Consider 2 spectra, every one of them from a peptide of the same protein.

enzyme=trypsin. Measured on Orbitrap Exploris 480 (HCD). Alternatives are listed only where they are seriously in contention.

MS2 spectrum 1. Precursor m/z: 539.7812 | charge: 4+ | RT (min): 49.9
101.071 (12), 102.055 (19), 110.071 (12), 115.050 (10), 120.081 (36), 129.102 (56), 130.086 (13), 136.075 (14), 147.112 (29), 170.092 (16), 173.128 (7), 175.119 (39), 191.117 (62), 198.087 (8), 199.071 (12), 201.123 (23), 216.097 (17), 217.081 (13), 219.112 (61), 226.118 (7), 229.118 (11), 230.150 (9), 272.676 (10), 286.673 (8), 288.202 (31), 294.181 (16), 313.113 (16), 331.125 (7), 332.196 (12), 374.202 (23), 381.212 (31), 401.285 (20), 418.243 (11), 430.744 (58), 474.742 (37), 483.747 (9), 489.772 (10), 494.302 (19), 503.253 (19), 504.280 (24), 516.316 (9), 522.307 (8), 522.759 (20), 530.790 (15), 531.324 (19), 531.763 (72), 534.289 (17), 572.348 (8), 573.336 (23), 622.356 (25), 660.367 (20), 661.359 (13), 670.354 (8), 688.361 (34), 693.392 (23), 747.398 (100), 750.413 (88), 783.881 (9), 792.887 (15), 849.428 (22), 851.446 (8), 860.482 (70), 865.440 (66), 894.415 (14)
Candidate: DKTKVPTAHIM(+15.99)TEDGDLIR - high
Peak assignments:
101.071 12 ?
102.055 19 imm. E
110.071 12 imm. H
115.050 10 ?
120.081 36 ?
129.102 56 ?
130.086 13 ?
136.075 14 ?
147.112 29 ?
170.092 16 ?
173.128 7 ?
175.119 39 y1
191.117 62 ?
198.087 8 ?
199.071 12 ?
201.123 23 ?
216.097 17 ?
217.081 13 ?
219.112 61 ?
226.118 7 b2-H2O
229.118 11 ?
230.150 9 ?
272.676 10 ?
286.673 8 b5²⁺
288.202 31 y2
294.181 16 ?
313.113 16 ?
331.125 7 ?
332.196 12 ?
374.202 23 ?
381.212 31 ?
401.285 20 y3
418.243 11 ?
430.744 58 ?
474.742 37 ?
483.747 9 ?
489.772 10 b9²⁺
494.302 19 ?
503.253 19 ?
504.280 24 ?
516.316 9 y4
522.307 8 ?
522.759 20 ?
530.790 15 ?
531.324 19 ?
531.763 72 ?
534.289 17 ?
572.348 8 ?
573.336 23 y5
622.356 25 ?
660.367 20 ?
661.359 13 ?
670.354 8 b12²⁺
688.361 34 y6
693.392 23 ?
747.398 100 ?
750.413 88 ?
783.881 9 b14-NH3²⁺
792.887 15 y14²⁺
849.428 22 ?
851.446 8 ?
860.482 70 ?
865.440 66 ?
894.415 14 ?
Likely co-fragmented peptide: GGTDGAQLSFK, charge 2, m/z 540.77; its peaks: b2 115.050, y1 147.112, b3 216.097, y2 294.181, b4 331.125, y3 381.212, y5 622.356, y6 693.392, y7 750.413, y8 865.440

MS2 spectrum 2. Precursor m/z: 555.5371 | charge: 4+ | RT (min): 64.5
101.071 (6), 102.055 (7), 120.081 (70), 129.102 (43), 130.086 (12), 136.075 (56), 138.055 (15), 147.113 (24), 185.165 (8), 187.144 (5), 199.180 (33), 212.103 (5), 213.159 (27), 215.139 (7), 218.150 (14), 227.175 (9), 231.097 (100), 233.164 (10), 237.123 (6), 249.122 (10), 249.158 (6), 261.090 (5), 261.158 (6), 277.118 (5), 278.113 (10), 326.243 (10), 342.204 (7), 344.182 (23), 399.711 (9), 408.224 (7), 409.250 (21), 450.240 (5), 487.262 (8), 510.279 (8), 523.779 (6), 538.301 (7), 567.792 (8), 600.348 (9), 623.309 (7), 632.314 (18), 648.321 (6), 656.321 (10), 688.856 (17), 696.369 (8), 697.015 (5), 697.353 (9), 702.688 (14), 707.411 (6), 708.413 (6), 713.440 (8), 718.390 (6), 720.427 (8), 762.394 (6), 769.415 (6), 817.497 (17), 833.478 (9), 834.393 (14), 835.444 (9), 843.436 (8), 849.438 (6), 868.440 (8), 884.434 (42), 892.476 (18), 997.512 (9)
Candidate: LPKDNQFLEDSDPNKFIAK - high
Peak assignments:
101.071 6 imm. Q
102.055 7 imm. E
120.081 70 imm. F
129.102 43 y1-H2O
130.086 12 y1-NH3
136.075 56 ?
138.055 15 ?
147.113 24 y1
185.165 8 ?
187.144 5 ?
199.180 33 ?
212.103 5 ?
213.159 27 ?
215.139 7 ?
218.150 14 y2
227.175 9 ?
231.097 100 ?
233.164 10 ?
237.123 6 ?
249.122 10 ?
249.158 6 ?
261.090 5 ?
261.158 6 ?
277.118 5 ?
278.113 10 ?
326.243 10 ?
342.204 7 ?
344.182 23 ?
399.711 9 ?
408.224 7 ?
409.250 21 y7²⁺
450.240 5 ?
487.262 8 internal-PNKF
510.279 8 y9²⁺
523.779 6 ?
538.301 7 ?
567.792 8 y10²⁺
600.348 9 internal-PNKFI
623.309 7 y11-H2O²⁺
632.314 18 y11²⁺
648.321 6 ?
656.321 10 ?
688.856 17 y12²⁺
696.369 8 b6
697.015 5 ?
697.353 9 ?
702.688 14 y18³⁺
707.411 6 ?
708.413 6 ?
713.440 8 ?
718.390 6 ?
720.427 8 ?
762.394 6 y13²⁺
769.415 6 ?
817.497 17 y7
833.478 9 ?
834.393 14 ?
835.444 9 ?
843.436 8 b7
849.438 6 ?
868.440 8 ?
884.434 42 ?
892.476 18 ?
997.512 9 ?

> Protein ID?
DNA-directed RNA polymerase subunit beta' (rpoC, A0A412Y7M5, Bacteroides intestinalis).

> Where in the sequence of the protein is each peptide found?
LPKDNQFLEDSDPNKFIAK (170-188), DKTKVPTAHIMTEDGDLIR (1072-1090).

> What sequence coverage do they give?
The peptides cover 38 of the 1430 residues, i.e. 3%.